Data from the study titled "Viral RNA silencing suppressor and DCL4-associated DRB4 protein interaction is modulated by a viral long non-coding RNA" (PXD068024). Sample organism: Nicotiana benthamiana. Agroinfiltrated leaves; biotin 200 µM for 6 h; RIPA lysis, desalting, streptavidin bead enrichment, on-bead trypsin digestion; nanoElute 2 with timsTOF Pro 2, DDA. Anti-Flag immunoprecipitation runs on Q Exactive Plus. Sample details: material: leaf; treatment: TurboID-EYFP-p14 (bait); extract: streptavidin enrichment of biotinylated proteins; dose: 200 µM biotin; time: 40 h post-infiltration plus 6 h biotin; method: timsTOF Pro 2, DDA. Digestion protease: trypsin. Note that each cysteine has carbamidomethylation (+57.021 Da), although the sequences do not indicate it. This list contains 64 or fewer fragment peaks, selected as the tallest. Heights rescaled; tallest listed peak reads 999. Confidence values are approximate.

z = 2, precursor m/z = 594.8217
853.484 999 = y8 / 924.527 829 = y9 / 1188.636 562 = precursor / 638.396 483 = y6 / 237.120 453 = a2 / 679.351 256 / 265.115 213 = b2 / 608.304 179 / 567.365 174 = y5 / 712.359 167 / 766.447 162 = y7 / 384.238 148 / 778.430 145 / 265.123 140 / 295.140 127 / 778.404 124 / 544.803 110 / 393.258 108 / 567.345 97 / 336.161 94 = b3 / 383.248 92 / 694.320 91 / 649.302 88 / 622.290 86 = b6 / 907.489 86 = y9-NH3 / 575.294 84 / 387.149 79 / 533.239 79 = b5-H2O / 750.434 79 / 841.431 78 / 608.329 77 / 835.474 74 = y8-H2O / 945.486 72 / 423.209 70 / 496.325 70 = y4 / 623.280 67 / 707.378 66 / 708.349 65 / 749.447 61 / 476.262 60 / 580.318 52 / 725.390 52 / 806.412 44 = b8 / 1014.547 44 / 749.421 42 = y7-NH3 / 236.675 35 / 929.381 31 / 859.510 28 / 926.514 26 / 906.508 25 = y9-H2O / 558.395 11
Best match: TYASQAAIHVK
Est. probability: 0.99
Monoisotopic mass: 1187.6299 Da | Mass error: -0.9 ppm | Share of listed intensity explained: 60% | Backbone bonds with an ion: 7 of 10 | Stretches of unproven order: T1-Y2, H9-K11